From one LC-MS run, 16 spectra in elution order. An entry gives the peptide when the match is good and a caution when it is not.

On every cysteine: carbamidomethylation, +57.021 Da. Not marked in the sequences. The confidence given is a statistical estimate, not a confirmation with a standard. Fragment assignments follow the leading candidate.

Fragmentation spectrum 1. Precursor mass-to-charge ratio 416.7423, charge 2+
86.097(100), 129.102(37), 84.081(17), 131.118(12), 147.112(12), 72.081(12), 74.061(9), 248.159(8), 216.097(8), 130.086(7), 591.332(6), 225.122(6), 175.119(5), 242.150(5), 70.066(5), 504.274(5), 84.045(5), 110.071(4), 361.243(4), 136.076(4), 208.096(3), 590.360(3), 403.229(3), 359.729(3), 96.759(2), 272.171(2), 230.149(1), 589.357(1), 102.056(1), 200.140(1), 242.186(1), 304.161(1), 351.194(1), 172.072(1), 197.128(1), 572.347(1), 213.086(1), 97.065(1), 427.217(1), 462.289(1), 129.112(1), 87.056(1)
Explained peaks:
m/z 147.112: y1 +K
m/z 248.159: y2 +T
m/z 361.243: y3 +I
m/z 462.289: y4 +T
m/z 591.332: y5 +E
m/z 242.150: b2 +LQ
m/z 129.102: y1-H2O
m/z 130.086: y1-NH3
m/z 230.149: y2-H2O
m/z 351.194: y6-H2O(2+)
m/z 225.122: b2-NH3
m/z 74.061: imm(T)
m/z 84.045: imm(E-H2O)
m/z 84.081: imm(K-NH3)
m/z 86.097: imm(L/I)
m/z 102.056: imm(E)
Sequence: LQETITK 0.80; else LQETLTK 0.20
The I/L forms fit the peaks equally well.

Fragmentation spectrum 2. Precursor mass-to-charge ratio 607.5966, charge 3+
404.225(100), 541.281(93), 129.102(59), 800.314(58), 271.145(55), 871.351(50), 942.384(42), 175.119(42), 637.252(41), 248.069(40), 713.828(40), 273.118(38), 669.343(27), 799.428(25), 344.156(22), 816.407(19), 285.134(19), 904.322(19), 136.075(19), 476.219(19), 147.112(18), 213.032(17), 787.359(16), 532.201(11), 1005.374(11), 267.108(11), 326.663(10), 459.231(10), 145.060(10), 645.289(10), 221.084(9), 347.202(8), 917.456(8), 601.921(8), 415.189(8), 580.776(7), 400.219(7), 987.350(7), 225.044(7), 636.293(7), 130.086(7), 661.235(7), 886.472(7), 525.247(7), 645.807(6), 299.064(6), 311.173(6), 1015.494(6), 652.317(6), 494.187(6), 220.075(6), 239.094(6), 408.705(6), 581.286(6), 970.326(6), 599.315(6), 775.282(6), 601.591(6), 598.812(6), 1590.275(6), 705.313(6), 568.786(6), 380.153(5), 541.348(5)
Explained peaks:
m/z 175.119: y1 +R
m/z 347.202: y3 +AT
m/z 404.225: y4 +G
m/z 541.281: y5 +H
m/z 271.145: y5(2+)
m/z 669.343: y6 +Q
m/z 816.407: y7 +F
m/z 408.705: y7(2+)
m/z 917.456: y8 +T
m/z 459.231: y8(2+)
m/z 580.776: y10(2+) +NE
m/z 645.289: y11(2+) +E
m/z 713.828: y12(2+) +H
m/z 476.219: y12(3+)
m/z 787.359: y13(2+) +F
m/z 248.069: b2 +SC
m/z 532.201: b4 +FH
m/z 661.235: b5 +E
m/z 775.282: b6 +N
m/z 904.322: b7 +E
m/z 1005.374: b8 +T
m/z 652.317: y6-NH3
m/z 326.663: y6-NH3(2+)
m/z 636.293: y11-H2O(2+)
m/z 705.313: y12-NH3(2+)
m/z 987.350: b8-H2O
m/z 494.187: b8-H2O(2+)
m/z 220.075: a2
m/z 601.591: precursor-H2O(3+)
m/z 601.921: precursor-NH3(3+)
m/z 267.108: int(HE)
m/z 285.134: int(FH)
Sequence: SCFHENETFQHGATR 0.99
Mass error: -0.9 ppm | Matched intensity: 55% | Source protein: VWFC domain-containing protein (TRIADDRAFT_64394, B3SCG0)
Looks chimeric with: SGQAAYGNMCR, 2+, precursor 607.76. Ions: b2 145.060, b3 273.118, b4 344.156, y5 637.252, y6 800.314, y7 871.351, y8 942.384

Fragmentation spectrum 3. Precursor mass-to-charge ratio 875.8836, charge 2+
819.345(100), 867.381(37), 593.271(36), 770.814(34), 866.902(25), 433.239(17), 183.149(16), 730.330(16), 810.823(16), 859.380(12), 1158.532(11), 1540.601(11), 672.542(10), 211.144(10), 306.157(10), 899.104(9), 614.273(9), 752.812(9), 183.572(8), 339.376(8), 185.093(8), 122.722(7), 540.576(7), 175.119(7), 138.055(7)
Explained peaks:
m/z 433.239: y4
m/z 593.271: y5 +C
m/z 730.330: y6 +H
m/z 770.814: y13(2+)
m/z 819.345: y14(2+) +P
m/z 211.144: b2 +LP
m/z 859.380: y7-H2O
m/z 810.823: y14-NH3(2+)
m/z 183.149: a2
m/z 867.381: precursor-NH3(2+)
m/z 185.093: int(PS)
Sequence: LPSCSSNQFHCGQTK 0.90
Mass error: -2.1 ppm | Matched intensity: 68% | Source protein: MAM domain-containing protein (TRIADDRAFT_64188, B3S5U0)

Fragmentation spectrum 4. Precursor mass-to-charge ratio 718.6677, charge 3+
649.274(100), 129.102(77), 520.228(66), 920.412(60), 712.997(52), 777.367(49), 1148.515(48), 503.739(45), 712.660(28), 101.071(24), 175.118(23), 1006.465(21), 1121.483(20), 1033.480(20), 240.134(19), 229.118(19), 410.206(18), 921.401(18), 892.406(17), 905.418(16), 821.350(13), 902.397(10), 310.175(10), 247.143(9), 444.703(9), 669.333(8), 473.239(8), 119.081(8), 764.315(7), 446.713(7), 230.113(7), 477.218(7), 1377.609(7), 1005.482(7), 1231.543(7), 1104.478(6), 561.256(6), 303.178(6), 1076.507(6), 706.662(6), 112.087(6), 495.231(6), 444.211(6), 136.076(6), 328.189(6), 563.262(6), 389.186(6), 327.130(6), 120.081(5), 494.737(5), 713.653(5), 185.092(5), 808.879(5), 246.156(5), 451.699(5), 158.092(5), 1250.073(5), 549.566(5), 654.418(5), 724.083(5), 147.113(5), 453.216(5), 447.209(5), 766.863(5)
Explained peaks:
m/z 175.118: y1 +R
m/z 303.178: y2 +Q
m/z 520.228: y4 +GC
m/z 649.274: y5 +E
m/z 777.367: y6 +K
m/z 389.186: y6(2+)
m/z 905.418: y7 +Q
m/z 453.216: y7(2+)
m/z 1006.465: y8 +T
m/z 503.739: y8(2+)
m/z 1121.483: y9 +D
m/z 561.256: y9(2+)
m/z 764.315: b6
m/z 821.350: b7 +G
m/z 920.412: b8 +V
m/z 1033.480: b9 +I
m/z 1148.515: b10 +D
m/z 1377.609: b12 +TQ
m/z 158.092: y1-NH3
m/z 444.211: y7-H2O(2+)
m/z 444.703: y7-NH3(2+)
m/z 494.737: y8-H2O(2+)
m/z 495.231: y8-NH3(2+)
m/z 1104.478: y9-NH3
m/z 902.397: b8-H2O
m/z 451.699: b8-H2O(2+)
m/z 1231.543: b11-H2O
m/z 808.879: b14-H2O(2+)
m/z 712.660: precursor-H2O(3+)
m/z 712.997: precursor-NH3(3+)
m/z 229.118: int(ID)
m/z 230.113: int(TQ)
m/z 101.071: imm(Q)
m/z 112.087: imm(R-NH3)
m/z 120.081: imm(F)
Sequence: ETFRDDGVIDTQKEGCQR 0.99
Mass error: +0.2 ppm | Matched intensity: 71%

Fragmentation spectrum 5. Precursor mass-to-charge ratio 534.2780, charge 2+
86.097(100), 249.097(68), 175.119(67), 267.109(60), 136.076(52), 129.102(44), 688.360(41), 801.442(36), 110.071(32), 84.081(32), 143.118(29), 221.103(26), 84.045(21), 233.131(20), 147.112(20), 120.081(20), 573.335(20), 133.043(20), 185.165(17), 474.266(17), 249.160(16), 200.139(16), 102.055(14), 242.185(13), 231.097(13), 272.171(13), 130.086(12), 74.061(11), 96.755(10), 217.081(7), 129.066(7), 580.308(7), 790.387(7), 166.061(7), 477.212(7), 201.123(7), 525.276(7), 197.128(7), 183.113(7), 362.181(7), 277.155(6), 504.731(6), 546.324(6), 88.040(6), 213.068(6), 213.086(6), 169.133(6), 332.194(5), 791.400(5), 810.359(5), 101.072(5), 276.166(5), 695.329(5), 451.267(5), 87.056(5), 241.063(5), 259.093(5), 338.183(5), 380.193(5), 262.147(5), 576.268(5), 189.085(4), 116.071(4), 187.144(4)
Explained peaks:
m/z 175.119: y1 +R
m/z 474.266: y4 +ALD
m/z 573.335: y5 +V
m/z 688.360: y6 +D
m/z 801.442: y7 +I
m/z 267.109: b2 +EH
m/z 380.193: b3 +I
m/z 249.097: b2-H2O
m/z 362.181: b3-H2O
m/z 477.212: b4-H2O
m/z 102.055: a1
m/z 525.276: precursor-H2O(2+)
m/z 84.045: imm(E-H2O)
m/z 86.097: imm(L/I)
m/z 88.040: imm(D)
m/z 110.071: imm(H)
Sequence: EHIDVALDR 0.99
Mass error: +0.7 ppm | Matched intensity: 48% | Source protein: Tubulin alpha chain (TRIADDRAFT_54914, B3RTC5)

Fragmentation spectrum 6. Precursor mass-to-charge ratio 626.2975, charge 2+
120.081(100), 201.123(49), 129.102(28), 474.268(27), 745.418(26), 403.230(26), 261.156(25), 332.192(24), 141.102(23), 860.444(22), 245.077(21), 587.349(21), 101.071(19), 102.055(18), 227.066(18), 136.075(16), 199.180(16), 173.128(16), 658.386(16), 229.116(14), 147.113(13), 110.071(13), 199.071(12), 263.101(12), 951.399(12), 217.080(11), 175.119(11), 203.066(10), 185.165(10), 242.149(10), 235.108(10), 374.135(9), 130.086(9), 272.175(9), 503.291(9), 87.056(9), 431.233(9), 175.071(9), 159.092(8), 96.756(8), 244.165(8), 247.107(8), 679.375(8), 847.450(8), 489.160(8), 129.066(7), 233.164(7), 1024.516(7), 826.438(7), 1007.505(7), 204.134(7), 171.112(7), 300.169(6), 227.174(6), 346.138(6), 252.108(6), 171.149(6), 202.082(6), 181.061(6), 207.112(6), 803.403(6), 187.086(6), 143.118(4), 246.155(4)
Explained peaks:
m/z 147.113: y1 +K
m/z 204.134: y2 +G
m/z 261.156: y3 +G
m/z 332.192: y4 +A
m/z 403.230: y5 +A
m/z 474.268: y6 +A
m/z 587.349: y7 +L
m/z 658.386: y8 +A
m/z 745.418: y9 +S
m/z 860.444: y10 +D
m/z 1007.505: y11 +F
m/z 245.077: b2 +ED
m/z 129.102: y1-H2O
m/z 130.086: y1-NH3
m/z 227.066: b2-H2O
m/z 374.135: b3-H2O
m/z 489.160: b4-H2O
m/z 102.055: a1
m/z 217.080: a2
m/z 101.071: int(AG-CO)
m/z 129.066: int(AG)
m/z 175.071: int(DS-CO)
m/z 203.066: int(DS)
m/z 235.108: int(DF-CO)
m/z 263.101: int(DF)
m/z 120.081: imm(F)
Sequence: EDFDSALAAAGGK 0.99
Mass error: +2.0 ppm | Matched intensity: 57% | Source protein: Thioredoxin (TRIADDRAFT_62226, B3SD68)

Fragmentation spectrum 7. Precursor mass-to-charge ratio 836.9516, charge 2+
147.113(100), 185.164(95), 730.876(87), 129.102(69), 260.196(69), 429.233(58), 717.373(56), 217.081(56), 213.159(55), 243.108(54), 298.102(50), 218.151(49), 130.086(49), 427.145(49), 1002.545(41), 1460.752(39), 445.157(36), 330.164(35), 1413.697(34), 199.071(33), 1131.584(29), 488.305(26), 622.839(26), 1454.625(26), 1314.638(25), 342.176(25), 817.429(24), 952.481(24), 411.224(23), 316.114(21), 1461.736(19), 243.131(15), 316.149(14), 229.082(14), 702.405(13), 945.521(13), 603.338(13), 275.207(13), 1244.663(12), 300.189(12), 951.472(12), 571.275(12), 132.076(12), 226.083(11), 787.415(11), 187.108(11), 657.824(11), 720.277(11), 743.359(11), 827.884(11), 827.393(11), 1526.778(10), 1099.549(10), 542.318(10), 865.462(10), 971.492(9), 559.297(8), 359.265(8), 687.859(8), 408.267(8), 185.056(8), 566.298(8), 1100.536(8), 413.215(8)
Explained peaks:
m/z 147.113: y1 +K
m/z 260.196: y2 +I
m/z 359.265: y3 +V
m/z 488.305: y4 +E
m/z 603.338: y5 +D
m/z 702.405: y6 +V
m/z 817.429: y7 +D
m/z 945.521: y8 +K
m/z 1002.545: y9 +G
m/z 1131.584: y10 +E
m/z 566.298: y10(2+)
m/z 1244.663: y11 +L
m/z 622.839: y11(2+)
m/z 1460.752: y13 +SE
m/z 730.876: y13(2+)
m/z 787.415: y14(2+) +I
m/z 213.159: b2 +VI
m/z 300.189: b3 +S
m/z 429.233: b4 +E
m/z 542.318: b5 +L
m/z 971.492: b9
m/z 1314.638: b12 +VDE
m/z 657.824: b12(2+)
m/z 1413.697: b13 +V
m/z 1526.778: b14 +I
m/z 129.102: y1-H2O
m/z 130.086: y1-NH3
m/z 411.224: b4-H2O
m/z 185.164: a2
m/z 199.071: int(SE-H2O)
m/z 217.081: int(SE)
m/z 243.131: int(EL)
m/z 330.164: int(ISE)
Sequence: VISELEGKDVDEVIK 0.99
Mass error: -2.6 ppm | Matched intensity: 64% | Source protein: Large ribosomal subunit protein P2 (TRIADDRAFT_37976, B3S1V3)

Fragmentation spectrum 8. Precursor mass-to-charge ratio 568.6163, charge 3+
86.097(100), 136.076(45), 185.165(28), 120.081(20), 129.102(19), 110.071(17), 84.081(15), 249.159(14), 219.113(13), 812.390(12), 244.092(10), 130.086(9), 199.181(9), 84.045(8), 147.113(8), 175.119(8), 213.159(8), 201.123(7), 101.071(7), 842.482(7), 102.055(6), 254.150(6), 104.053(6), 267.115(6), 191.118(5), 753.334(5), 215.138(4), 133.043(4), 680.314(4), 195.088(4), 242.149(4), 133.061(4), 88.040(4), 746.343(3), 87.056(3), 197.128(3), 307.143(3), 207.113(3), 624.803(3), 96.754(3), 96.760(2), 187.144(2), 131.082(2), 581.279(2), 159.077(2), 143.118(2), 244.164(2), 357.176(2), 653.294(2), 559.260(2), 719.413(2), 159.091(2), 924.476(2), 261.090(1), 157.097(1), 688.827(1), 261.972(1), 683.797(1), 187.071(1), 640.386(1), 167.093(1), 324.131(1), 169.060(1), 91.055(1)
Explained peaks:
m/z 175.119: y1 +R
m/z 812.390: y6
m/z 624.803: y10(2+)
m/z 688.827: y11(2+) +Q
m/z 746.343: y12(2+) +D
m/z 213.159: b2 +VL
m/z 559.260: y9-H2O(2+)
m/z 680.314: y11-NH3(2+)
m/z 185.165: a2
m/z 159.077: int(EG-CO)
m/z 167.093: int(GH-CO)
m/z 169.060: int(EG-H2O)
m/z 187.071: int(EG)
m/z 195.088: int(GH)
m/z 242.149: int(QL)
m/z 244.092: int(DQ)
m/z 324.131: int(EGH)
m/z 357.176: int(LDQ)
m/z 84.045: imm(E-H2O)
m/z 86.097: imm(L/I)
m/z 88.040: imm(D)
m/z 101.071: imm(Q)
m/z 102.055: imm(E)
m/z 110.071: imm(H)
m/z 120.081: imm(F)
m/z 136.076: imm(Y)
Sequence: VLDQLEGHPEFYTR 0.90
Mass error: -2.6 ppm | Matched intensity: 63% | Source protein: Gamma-glutamylcyclotransferase family protein (TRIADDRAFT_17273, B3RQ82)

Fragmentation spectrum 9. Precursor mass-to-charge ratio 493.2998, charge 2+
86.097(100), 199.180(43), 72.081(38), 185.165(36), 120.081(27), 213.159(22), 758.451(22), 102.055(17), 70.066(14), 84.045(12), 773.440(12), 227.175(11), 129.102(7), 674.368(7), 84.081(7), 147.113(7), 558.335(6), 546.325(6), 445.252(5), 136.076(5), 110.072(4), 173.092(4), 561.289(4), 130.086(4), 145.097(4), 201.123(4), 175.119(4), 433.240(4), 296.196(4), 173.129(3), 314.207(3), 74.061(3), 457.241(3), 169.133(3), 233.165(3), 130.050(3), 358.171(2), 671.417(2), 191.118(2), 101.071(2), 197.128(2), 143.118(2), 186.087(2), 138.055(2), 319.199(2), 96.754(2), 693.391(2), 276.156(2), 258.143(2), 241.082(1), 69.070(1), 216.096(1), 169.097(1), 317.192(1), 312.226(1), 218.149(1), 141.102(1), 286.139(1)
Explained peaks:
m/z 147.113: y1 +K
m/z 276.156: y2 +E
m/z 561.289: y5 +DGI
m/z 674.368: y6 +L
m/z 773.440: y7 +V
m/z 213.159: b2 +VL
m/z 312.226: b3 +V
m/z 129.102: y1-H2O
m/z 130.086: y1-NH3
m/z 258.143: y2-H2O
m/z 185.165: a2
m/z 286.139: int(LDG)
m/z 72.081: imm(V)
m/z 84.045: imm(E-H2O)
m/z 84.081: imm(K-NH3)
m/z 86.097: imm(L/I)
m/z 102.055: imm(E)
Sequence: VLVLDGIEK 0.99
Mass error: -0.5 ppm | Matched intensity: 56% | Source protein: von Willebrand factor A domain-containing protein 8 (TRIADDRAFT_52086, B3RLQ7)
Looks chimeric with: LISLIQAAR, 2+, precursor 492.81. Ions: y1 175.119, b2 227.175, b3 314.207, y3 317.192, y4 445.252, y5 558.335, y6 671.417, y7 758.451

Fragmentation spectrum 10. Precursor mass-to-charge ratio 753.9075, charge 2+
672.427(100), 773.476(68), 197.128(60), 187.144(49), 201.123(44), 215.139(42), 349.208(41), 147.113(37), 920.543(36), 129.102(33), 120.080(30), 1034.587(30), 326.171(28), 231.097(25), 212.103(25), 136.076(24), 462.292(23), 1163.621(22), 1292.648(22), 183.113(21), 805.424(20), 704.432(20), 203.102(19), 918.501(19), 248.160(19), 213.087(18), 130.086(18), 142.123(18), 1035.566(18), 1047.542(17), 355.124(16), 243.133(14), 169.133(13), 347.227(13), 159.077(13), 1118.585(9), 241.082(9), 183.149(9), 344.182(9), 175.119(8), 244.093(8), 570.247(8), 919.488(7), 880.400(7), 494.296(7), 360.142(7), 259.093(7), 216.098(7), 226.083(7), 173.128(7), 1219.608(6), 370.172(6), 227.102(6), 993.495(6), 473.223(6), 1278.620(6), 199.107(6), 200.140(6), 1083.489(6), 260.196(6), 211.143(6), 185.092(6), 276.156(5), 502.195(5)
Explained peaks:
m/z 147.113: y1 +K
m/z 248.160: y2 +T
m/z 349.208: y3 +T
m/z 462.292: y4 +L
m/z 672.427: y6 +PI
m/z 773.476: y7 +T
m/z 920.543: y8 +F
m/z 1034.587: y9 +N
m/z 1163.621: y10 +E
m/z 215.139: b2 +LT
m/z 344.182: b3 +E
m/z 473.223: b4 +E
m/z 129.102: y1-H2O
m/z 130.086: y1-NH3
m/z 197.128: b2-H2O
m/z 326.171: b3-H2O
m/z 187.144: a2
m/z 183.149: int(PI-CO)
m/z 185.092: int(TT-H2O)
m/z 199.107: int(TP)
m/z 203.102: int(TT)
m/z 211.143: int(PI)
m/z 213.087: int(TE-H2O)
m/z 216.098: int(EN-CO)
m/z 226.083: int(EN-H2O)
m/z 231.097: int(TE)
m/z 241.082: int(EE-H2O)
m/z 244.093: int(EN)
m/z 259.093: int(EE)
m/z 360.142: int(TEE)
m/z 120.080: imm(F)
Sequence: LTEENFTPILTTK 0.99
Mass error: +1.8 ppm | Matched intensity: 65% | Source protein: Perlecan-like perl 1 protein (perl 1, A0A0F6QN00)

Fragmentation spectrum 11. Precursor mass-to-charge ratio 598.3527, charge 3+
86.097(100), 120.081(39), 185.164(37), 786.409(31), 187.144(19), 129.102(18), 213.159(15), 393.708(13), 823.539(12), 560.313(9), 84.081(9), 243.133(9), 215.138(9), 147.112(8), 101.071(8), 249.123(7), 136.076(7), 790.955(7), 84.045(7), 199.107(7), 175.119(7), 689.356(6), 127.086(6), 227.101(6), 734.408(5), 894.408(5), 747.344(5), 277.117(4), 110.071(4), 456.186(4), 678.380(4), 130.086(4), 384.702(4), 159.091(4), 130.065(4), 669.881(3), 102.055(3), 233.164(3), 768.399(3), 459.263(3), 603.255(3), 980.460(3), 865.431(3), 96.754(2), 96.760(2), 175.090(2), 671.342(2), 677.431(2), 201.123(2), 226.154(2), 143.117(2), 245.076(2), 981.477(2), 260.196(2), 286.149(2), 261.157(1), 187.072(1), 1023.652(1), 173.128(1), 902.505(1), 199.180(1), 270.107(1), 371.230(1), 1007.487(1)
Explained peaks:
m/z 147.112: y1 +K
m/z 260.196: y2 +I
m/z 823.539: y7
m/z 1023.652: y9 +SL
m/z 669.881: y12(2+) +ADE
m/z 734.408: y13(2+) +E
m/z 790.955: y14(2+) +I
m/z 213.159: b2 +IV
m/z 129.102: y1-H2O
m/z 130.086: y1-NH3
m/z 371.230: y3-NH3
m/z 185.164: a2
m/z 677.431: int(PKPIQI)
m/z 84.045: imm(E-H2O)
m/z 84.081: imm(K-NH3)
m/z 86.097: imm(L/I)
m/z 101.071: imm(Q)
m/z 102.055: imm(E)
Sequence: IVIEADESLPKPIQIK 0.90
Mass error: +0.9 ppm | Matched intensity: 49% | Source protein: Asparagine--tRNA ligase, cytoplasmic (TRIADDRAFT_38262, B3S7Y6)
Looks chimeric with: KYPDGWFLPETGVQR, 3+, precursor 598.30. Ions: y1 175.119, y4 459.263, y5 560.313, y6 689.356, b6 747.344, y7 786.409, b7 894.408

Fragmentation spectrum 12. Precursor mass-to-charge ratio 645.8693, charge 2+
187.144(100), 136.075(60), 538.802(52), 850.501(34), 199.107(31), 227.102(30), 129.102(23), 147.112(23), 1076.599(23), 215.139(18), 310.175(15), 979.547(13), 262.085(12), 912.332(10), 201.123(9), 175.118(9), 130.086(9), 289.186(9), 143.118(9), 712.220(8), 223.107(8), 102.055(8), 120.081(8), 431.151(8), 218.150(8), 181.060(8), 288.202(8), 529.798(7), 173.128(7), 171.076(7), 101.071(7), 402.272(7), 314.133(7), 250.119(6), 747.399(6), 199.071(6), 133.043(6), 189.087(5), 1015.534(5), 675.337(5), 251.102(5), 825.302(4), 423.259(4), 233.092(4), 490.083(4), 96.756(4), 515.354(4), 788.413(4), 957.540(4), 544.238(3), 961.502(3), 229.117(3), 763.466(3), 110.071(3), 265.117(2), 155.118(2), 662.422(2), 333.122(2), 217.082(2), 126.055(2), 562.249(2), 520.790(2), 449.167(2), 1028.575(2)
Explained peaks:
m/z 147.112: y1 +K
m/z 218.150: y2 +A
m/z 289.186: y3 +A
m/z 402.272: y4 +I
m/z 515.354: y5 +L
m/z 662.422: y6 +F
m/z 763.466: y7 +T
m/z 850.501: y8 +S
m/z 979.547: y9 +E
m/z 1076.599: y10 +P
m/z 538.802: y10(2+)
m/z 215.139: b2 +TI
m/z 129.102: y1-H2O
m/z 130.086: y1-NH3
m/z 201.123: y2-NH3
m/z 529.798: y10-H2O(2+)
m/z 187.144: a2
m/z 171.076: int(ST-H2O)
m/z 189.087: int(ST)
m/z 199.071: int(ES-H2O)
m/z 199.107: int(PE-CO)
m/z 217.082: int(ES)
m/z 227.102: int(PE)
m/z 314.133: int(PES)
m/z 562.249: int(PESTF)
m/z 675.337: int(PESTFL)
m/z 102.055: imm(E)
m/z 120.081: imm(F)
Sequence: TIPESTFLIAAK 0.99
Mass error: +0.7 ppm | Matched intensity: 64% | Source protein: Malic enzyme (TRIADDRAFT_50795, B3S6Z9)

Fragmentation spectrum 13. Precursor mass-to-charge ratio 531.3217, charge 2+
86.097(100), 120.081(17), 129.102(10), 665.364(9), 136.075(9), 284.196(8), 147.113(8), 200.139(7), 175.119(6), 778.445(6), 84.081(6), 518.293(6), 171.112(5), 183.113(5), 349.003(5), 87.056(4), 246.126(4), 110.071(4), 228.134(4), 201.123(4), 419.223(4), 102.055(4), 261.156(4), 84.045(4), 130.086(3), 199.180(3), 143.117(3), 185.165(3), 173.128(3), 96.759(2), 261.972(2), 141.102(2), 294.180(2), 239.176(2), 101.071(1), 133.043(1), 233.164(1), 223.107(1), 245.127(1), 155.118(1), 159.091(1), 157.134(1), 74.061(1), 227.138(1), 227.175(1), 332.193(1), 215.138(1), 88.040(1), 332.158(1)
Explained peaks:
m/z 147.113: y1 +K
m/z 261.156: y2 +N
m/z 332.193: y3 +A
m/z 419.223: y4 +S
m/z 518.293: y5 +V
m/z 665.364: y6 +F
m/z 778.445: y7 +L
m/z 171.112: b2 +LG
m/z 284.196: b3 +I
m/z 129.102: y1-H2O
m/z 130.086: y1-NH3
m/z 143.117: a2
m/z 199.180: int(IL-CO)
m/z 227.175: int(IL)
m/z 84.081: imm(K-NH3)
m/z 86.097: imm(L/I)
m/z 87.056: imm(N)
m/z 120.081: imm(F)
Sequence: LGILFVSANK 0.99
Mass error: +0.7 ppm | Matched intensity: 69% | Source protein: UDP-glucose:glycoprotein glucosyltransferase 1 (TRIADDRAFT_52234, B3RM47)

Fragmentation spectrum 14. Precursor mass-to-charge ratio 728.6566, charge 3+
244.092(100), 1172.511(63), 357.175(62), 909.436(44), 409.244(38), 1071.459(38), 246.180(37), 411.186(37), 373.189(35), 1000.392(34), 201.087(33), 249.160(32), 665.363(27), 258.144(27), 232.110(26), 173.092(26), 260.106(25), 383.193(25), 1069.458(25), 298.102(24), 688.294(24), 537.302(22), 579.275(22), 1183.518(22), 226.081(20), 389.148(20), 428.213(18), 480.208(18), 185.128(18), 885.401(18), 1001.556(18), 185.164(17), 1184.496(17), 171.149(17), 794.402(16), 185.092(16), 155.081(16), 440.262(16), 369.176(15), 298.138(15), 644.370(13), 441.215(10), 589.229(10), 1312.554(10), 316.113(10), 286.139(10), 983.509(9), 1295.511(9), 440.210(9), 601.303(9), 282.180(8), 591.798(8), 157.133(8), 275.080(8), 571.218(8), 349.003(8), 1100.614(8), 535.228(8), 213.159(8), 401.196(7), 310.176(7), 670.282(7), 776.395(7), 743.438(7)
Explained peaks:
m/z 246.180: y2 +VK
m/z 409.244: y3 +Y
m/z 537.302: y4 +Q
m/z 665.363: y5 +Q
m/z 794.402: y6 +E
m/z 909.436: y7 +D
m/z 1069.458: y8 +C
m/z 535.228: y8(2+)
m/z 1183.518: y9 +N
m/z 1312.554: y10 +E
m/z 201.087: b2 +EA
m/z 316.113: b3 +D
m/z 589.229: b5 +LC
m/z 688.294: b6 +V
m/z 776.395: y6-H2O
m/z 1295.511: y10-NH3
m/z 298.102: b3-H2O
m/z 411.186: b4-H2O
m/z 571.218: b5-H2O
m/z 670.282: b6-H2O
m/z 173.092: a2
m/z 373.189: int(LCV)
m/z 389.148: int(DLC)
m/z 428.213: int(LAEN)
Sequence: EADLCVLAENCDEQQYVK 0.99
Mass error: -1.4 ppm | Matched intensity: 39% | Source protein: 40S ribosomal protein S12 (TRIADDRAFT_36212, B3S0X8)

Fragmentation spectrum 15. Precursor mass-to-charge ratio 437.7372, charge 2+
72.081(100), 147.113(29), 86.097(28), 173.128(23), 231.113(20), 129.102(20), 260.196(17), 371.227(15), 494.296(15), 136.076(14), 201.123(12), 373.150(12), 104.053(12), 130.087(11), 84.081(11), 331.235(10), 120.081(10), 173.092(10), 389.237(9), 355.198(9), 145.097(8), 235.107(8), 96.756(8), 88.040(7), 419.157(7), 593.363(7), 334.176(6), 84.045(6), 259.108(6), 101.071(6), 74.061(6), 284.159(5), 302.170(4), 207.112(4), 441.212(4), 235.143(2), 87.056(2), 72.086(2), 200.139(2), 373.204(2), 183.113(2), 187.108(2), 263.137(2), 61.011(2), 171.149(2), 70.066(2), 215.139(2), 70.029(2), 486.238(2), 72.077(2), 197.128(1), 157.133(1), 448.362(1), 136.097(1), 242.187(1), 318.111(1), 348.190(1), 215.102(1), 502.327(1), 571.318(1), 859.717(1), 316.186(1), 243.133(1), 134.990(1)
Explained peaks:
m/z 147.113: y1 +K
m/z 260.196: y2 +L
m/z 389.237: y3 +E
m/z 502.327: y4 +I
m/z 259.108: b2 +(-17.03)-QF
m/z 373.150: b3 +N
m/z 486.238: b4 +I
m/z 129.102: y1-H2O
m/z 130.087: y1-NH3
m/z 242.187: y2-H2O
m/z 371.227: y3-H2O
m/z 84.045: a1
m/z 231.113: a2
m/z 84.081: imm(K-NH3)
m/z 86.097: imm(L/I)
m/z 87.056: imm(N)
m/z 101.071: imm(Q)
m/z 120.081: imm(F)
Sequence: (-17.03)-QFNIELK 0.99
Mass error: +0.3 ppm | Matched intensity: 39% | Source protein: Lipoxygenase domain-containing protein (TRIADDRAFT_63720, B3RR87)
Looks chimeric with: TVTAMDVVYALK, 3+, precursor 437.57. Ions: b2 201.123, b3 302.170, y3 331.235, y4 494.296, y5 593.363

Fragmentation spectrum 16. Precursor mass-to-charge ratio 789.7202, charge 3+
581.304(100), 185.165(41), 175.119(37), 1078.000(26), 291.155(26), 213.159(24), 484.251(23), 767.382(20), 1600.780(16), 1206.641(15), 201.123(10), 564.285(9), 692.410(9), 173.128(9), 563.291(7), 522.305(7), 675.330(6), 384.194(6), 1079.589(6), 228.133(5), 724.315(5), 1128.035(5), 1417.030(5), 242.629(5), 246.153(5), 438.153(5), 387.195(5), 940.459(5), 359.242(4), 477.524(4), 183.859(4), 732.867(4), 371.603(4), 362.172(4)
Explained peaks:
m/z 175.119: y1 +R
m/z 387.195: y3 +PD
m/z 484.251: y4 +P
m/z 242.629: y4(2+)
m/z 581.304: y5 +P
m/z 291.155: y5(2+)
m/z 767.382: y6 +W
m/z 384.194: y6(2+)
m/z 1078.000: y18(2+)
m/z 213.159: b2 +IV
m/z 1600.780: b14
m/z 563.291: y5-H2O
m/z 185.165: a2
m/z 173.128: int(SL-CO)
m/z 201.123: int(SL)
Sequence: IVEDSEVLREDDSLWPPPDR 0.90
Mass error: -0.1 ppm | Matched intensity: 76% | Source protein: Uncharacterized protein (TRIADDRAFT_33631, B3SCW4)

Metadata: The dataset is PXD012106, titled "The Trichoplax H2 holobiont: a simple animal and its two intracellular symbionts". Sampled organism(s): Trichoplax sp. H2. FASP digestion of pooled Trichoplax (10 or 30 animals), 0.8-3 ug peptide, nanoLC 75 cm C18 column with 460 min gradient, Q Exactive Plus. Conditions of this sample: material: whole animals. enzyme=trypsin. The spectra were recorded with HCD fragmentation.